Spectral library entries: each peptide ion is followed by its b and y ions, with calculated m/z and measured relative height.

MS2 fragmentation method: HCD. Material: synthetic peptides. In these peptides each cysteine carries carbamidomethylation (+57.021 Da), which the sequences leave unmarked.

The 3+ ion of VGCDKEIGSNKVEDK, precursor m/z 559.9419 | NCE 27
```
[147.113, 18] (y1)
[157.097, 13] (b2)
[262.140, 40] (y2)
[309.676, 2] (y5^2+)
[317.128, 6] (b3)
[345.150, 1] (b6^2+)
[366.698, 5] (y6^2+)
[391.182, 5] (y3)
[401.692, 3] (b7^2+)
[410.214, 6] (y7^2+)
[430.203, 2] (b8^2+)
[432.155, 5] (b4)
[438.725, 10] (y8^2+)
[473.719, 1] (b9^2+)
[490.251, 15] (y4)
[495.267, 28] (y9^2+)
[530.740, 1] (b10^2+)
[594.788, 7] (b11^2+)
[618.346, 5] (y5)
[623.836, 15] (y11^2+)
[644.322, 9] (b12^2+)
[681.349, 18] (y12^2+)
[689.292, 21] (b6)
[708.843, 51] (b13^2+)
[732.389, 5] (y6)
[761.364, 44] (y13^2+)
[766.357, 38] (b14^2+)
[789.875, 100] (y14^2+)
[802.376, 9] (b7)
[819.421, 5] (y7)
[859.398, 5] (b8)
[876.442, 14] (y8)
[946.430, 4] (b9)
[989.526, 3] (y9)
[1060.473, 3] (b10)
[1118.569, 1] (y10)
```

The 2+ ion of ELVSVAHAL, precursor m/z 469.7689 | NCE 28
```
[132.102, 2] (y1)
[203.139, 2] (y2)
[243.134, 38] (b2)
[299.171, 2] (y6^2+)
[340.198, 27] (y3)
[342.202, 2] (b3)
[348.706, 5] (y7^2+)
[411.235, 43] (y4)
[510.303, 22] (y5)
[597.336, 100] (y6)
[696.404, 47] (y7)
[809.488, 2] (y8)
```

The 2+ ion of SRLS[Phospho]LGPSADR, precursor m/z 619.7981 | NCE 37
```
[175.119, 100] (y1)
[244.140, 29] (b2)
[290.146, 4] (y2)
[357.224, 8] (b3)
[361.183, 5] (y3)
[545.268, 19] (y5)
[602.289, 56] (y6)
[694.328, 3] (b6)
[715.373, 26] (y7)
```

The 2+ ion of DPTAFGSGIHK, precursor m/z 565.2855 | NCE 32
```
[147.113, 11] (y1)
[213.087, 26] (b2)
[284.172, 40] (y2)
[314.135, 40] (b3)
[373.203, 9] (y7^2+)
[385.172, 21] (b4)
[397.256, 3] (y3)
[408.722, 3] (y8^2+)
[454.277, 7] (y4)
[459.246, 5] (y9^2+)
[507.772, 27] (y10^2+)
[532.240, 9] (b5)
[541.309, 11] (y5)
[589.262, 3] (b6)
[598.331, 66] (y6)
[733.315, 2] (b8)
[745.399, 100] (y7)
[816.436, 61] (y8)
[846.399, 2] (b9)
[917.484, 39] (y9)
[983.458, 3] (b10)
```

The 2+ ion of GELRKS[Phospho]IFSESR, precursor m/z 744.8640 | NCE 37
```
[175.119, 66] (y1)
[187.071, 14] (b2)
[262.151, 100] (y2)
[456.257, 23] (b4)
[478.226, 8] (y4)
[584.352, 18] (b5)
[625.294, 21] (y5)
[738.378, 31] (y6)
```

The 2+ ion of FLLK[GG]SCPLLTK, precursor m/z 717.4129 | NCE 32
```
[147.113, 15] (y1)
[248.160, 32] (y2)
[261.160, 67] (b2)
[361.245, 15] (y3)
[374.244, 7] (b3)
[474.329, 2] (y4)
[480.752, 4] (b7^2+)
[530.795, 20] (y8^2+)
[571.381, 37] (y5)
[587.337, 51] (y9^2+)
[616.382, 9] (b4)
[643.879, 6] (y10^2+)
[703.414, 4] (b5)
[731.412, 21] (y6)
[818.444, 100] (y7)
[863.444, 4] (b6)
[960.497, 15] (b7)
[1060.582, 62] (y8)
[1073.581, 4] (b8)
[1173.666, 50] (y9)
[1186.665, 5] (b9)
[1287.713, 3] (b10)
```

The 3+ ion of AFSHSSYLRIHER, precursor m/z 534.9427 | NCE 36
```
[175.119, 36] (y1)
[219.113, 13] (b2)
[304.162, 6] (y2)
[441.220, 7] (y3)
[493.780, 4] (y7^2+)
[537.296, 19] (y8^2+)
[554.305, 9] (y4)
[580.812, 100] (y9^2+)
[581.804, 21] (b10^2+)
[649.342, 40] (y10^2+)
[650.333, 11] (b11^2+)
[692.858, 84] (y11^2+)
[766.392, 12] (y12^2+)
```

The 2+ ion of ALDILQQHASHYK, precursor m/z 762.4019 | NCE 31
```
[147.113, 8] (y1)
[185.128, 24] (b2)
[300.155, 100] (b3)
[310.176, 26] (y2)
[413.239, 36] (b4)
[447.235, 13] (y3)
[499.744, 3] (y8^2+)
[526.324, 11] (b5)
[534.267, 20] (y4)
[556.286, 17] (y9^2+)
[605.304, 22] (y5)
[607.817, 9] (b11^2+)
[612.828, 22] (y10^2+)
[654.382, 4] (b6)
[670.341, 21] (y11^2+)
[689.349, 8] (b12^2+)
[726.883, 4] (y12^2+)
[742.363, 34] (y6)
[782.441, 3] (b7)
[870.422, 20] (y7)
[919.500, 8] (b8)
[990.537, 9] (b9)
[998.480, 38] (y8)
[1077.569, 9] (b10)
[1111.564, 45] (y9)
[1214.628, 7] (b11)
[1224.648, 7] (y10)
[1339.675, 17] (y11)
```

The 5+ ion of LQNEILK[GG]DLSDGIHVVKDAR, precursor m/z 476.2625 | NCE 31
```
[175.119, 7] (y1)
[181.095, 1] (y3^2+)
[242.150, 27] (b2)
[246.156, 91] (y2)
[275.496, 4] (y7^3+)
[332.198, 10] (y9^3+)
[344.211, 3] (y6^2+)
[356.193, 11] (b3)
[361.183, 10] (y3)
[399.551, 5] (y11^3+)
[412.741, 41] (y7^2+)
[469.283, 2] (y8^2+)
[485.235, 40] (b4)
[489.278, 12] (y4)
[497.793, 42] (y9^2+)
[555.307, 43] (y10^2+)
[556.301, 35] (y14^3+)
[588.346, 32] (y5)
[593.995, 33] (y15^3+)
[598.320, 19] (b5)
[598.823, 100] (y11^2+)
[631.690, 4] (y16^3+)
[655.365, 25] (y12^2+)
[687.415, 22] (y6)
[711.383, 9] (b18^3+)
[712.878, 47] (y13^2+)
[824.474, 16] (y7)
[833.947, 10] (y14^2+)
```